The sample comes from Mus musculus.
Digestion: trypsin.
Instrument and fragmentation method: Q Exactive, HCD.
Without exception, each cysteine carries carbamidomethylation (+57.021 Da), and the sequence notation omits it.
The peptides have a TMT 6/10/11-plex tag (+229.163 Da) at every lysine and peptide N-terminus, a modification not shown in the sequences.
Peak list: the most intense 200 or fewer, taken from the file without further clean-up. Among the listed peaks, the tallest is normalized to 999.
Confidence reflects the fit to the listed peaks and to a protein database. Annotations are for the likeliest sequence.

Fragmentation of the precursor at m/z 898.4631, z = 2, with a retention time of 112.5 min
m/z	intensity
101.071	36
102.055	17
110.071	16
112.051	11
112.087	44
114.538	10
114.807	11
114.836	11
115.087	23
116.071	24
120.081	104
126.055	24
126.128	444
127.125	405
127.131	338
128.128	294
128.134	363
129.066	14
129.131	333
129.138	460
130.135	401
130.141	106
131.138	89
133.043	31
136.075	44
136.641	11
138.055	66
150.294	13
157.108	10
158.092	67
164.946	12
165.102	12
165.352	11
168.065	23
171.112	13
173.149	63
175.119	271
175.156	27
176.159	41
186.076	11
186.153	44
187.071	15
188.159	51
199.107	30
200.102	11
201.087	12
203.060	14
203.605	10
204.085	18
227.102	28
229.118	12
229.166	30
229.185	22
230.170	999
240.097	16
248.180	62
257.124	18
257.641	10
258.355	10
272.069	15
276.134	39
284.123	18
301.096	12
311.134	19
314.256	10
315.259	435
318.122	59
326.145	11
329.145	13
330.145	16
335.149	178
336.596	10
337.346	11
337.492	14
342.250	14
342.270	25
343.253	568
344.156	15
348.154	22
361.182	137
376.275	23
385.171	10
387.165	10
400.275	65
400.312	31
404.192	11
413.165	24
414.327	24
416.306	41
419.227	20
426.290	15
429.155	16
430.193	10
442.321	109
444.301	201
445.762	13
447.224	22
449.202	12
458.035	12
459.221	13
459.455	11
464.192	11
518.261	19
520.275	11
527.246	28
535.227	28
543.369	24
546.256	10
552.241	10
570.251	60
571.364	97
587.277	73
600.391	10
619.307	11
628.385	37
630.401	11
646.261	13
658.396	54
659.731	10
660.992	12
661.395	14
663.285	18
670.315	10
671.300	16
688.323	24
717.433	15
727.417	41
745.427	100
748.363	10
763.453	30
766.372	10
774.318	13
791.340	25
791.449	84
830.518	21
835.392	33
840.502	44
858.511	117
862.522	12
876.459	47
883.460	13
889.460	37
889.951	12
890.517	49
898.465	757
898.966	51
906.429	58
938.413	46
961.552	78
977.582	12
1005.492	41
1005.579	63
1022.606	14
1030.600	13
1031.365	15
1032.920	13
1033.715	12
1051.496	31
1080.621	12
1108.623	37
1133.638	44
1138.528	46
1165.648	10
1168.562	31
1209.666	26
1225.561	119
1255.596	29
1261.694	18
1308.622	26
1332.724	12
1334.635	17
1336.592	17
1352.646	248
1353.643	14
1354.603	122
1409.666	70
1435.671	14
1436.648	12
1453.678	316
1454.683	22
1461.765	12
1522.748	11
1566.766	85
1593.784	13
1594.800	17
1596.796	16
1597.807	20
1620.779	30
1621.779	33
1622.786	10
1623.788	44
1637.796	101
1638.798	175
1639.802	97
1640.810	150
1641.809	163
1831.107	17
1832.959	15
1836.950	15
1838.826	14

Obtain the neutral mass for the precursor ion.
1794.912 Da, obtained as 2 × (m/z − 1.00728).

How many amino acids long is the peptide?
Peptide length = 13 residues.

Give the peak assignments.
175.119 is y1; 335.149 is y2; 464.192 is y3; 535.227 is y4; 663.285 is y5; 791.340 is y6; 938.413 is y7; 1051.496 is y8; 1138.528 is y9; 1225.561 is y10; 1354.603 is y11; 1453.678 is y12; 343.253 is b1; 442.321 is b2; 571.364 is b3; 658.396 is b4; 745.427 is b5; 858.511 is b6; 1005.579 is b7; 1133.638 is b8; 1261.694 is b9; 1332.724 is b10; 1461.765 is b11; 157.108 is y1-H2O; 158.092 is y1-NH3; 318.122 is y2-NH3; 646.261 is y5-NH3; 774.318 is y6-NH3; 1336.592 is y11-H2O; 1435.671 is y12-H2O; 1436.648 is y12-NH3; 727.417 is b5-H2O; 840.502 is b6-H2O; 315.259 is a1; 414.327 is a2; 543.369 is a3; 630.401 is a4; 717.433 is a5; 830.518 is a6; 977.582 is a7; 889.460 is precursor-H2O²⁺; 898.465 is precursor²⁺; 200.102 is internal-QA; 201.087 is internal-AE; 229.118 is internal-VE; 257.124 is internal-QQ; 276.134 is internal-FQ; 311.134 is internal-QAE-H2O; 329.145 is internal-QAE; 404.192 is internal-FQQ; 101.071 is imm(Q); 102.055 is imm(E); 112.087 is imm(R-NH3); 120.081 is imm(F); 133.043 is imm(C(cam)); 230.170 is intact tag; 126.128 is tag reporter; 127.125 is tag reporter; 127.131 is tag reporter; 128.128 is tag reporter; 128.134 is tag reporter; 129.131 is tag reporter; 129.138 is tag reporter; 130.135 is tag reporter; 130.141 is tag reporter; 131.138 is tag reporter; 898.966 is precursor²⁺ M+1; 1454.683 is y12 M+1

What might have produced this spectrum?
IVESSLFQQAECR, confident, 99%
Looks chimeric with: ITPSYVAFTPEGER (2+), giving 361.182 is y3; 444.301 is b2; 587.277 is y5; 628.385 is b4; 688.323 is y6; 791.449 is b5; 835.392 is y7; 890.517 is b6; 906.429 is y8; 961.552 is b7; 1005.492 is y9; 1108.623 is b8; 1168.562 is y10; 1209.666 is b9; 1255.596 is y11; 1352.646 is y12